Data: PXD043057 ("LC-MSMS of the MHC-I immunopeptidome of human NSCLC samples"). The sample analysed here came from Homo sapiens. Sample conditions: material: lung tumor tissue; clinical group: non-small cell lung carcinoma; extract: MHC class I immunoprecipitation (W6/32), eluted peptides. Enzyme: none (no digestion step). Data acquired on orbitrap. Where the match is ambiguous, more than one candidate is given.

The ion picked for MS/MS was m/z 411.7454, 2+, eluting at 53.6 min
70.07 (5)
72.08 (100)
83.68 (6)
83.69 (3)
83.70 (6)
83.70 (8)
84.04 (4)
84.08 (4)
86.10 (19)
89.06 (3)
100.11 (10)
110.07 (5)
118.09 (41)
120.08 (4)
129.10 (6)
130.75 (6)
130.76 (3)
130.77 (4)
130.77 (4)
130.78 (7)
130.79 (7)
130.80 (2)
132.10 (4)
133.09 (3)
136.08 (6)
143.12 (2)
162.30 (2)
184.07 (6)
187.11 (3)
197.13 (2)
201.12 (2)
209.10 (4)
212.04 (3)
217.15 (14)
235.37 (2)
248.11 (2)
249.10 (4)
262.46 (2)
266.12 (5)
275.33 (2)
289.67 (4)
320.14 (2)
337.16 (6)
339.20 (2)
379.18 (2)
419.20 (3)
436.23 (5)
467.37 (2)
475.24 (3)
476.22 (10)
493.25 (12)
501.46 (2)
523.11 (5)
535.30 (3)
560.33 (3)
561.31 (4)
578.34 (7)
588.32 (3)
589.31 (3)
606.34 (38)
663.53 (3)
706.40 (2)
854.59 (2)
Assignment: QHAVGIVV
ID confidence: very high
Mods: none; Mass error: +0.4 ppm; Explained intensity: 65%; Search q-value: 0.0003; Species: Homo sapiens; Residues whose order the peaks leave open: Q1-H2
Explained peaks:
72.08	imm. V
84.04	imm. Q-NH3
86.10	imm. L/I
110.07	imm. H
118.09	y1
209.10	int. HA
217.15	y2
248.11	b2-H2O
249.10	b2-NH3
266.12	b2
320.14	b3-NH3
337.16	b3
419.20	b4-NH3
436.23	b4
475.24	b5-H2O
476.22	b5-NH3
493.25	b5
578.34	a6
588.32	b6-H2O
589.31	b6-NH3
606.34	b6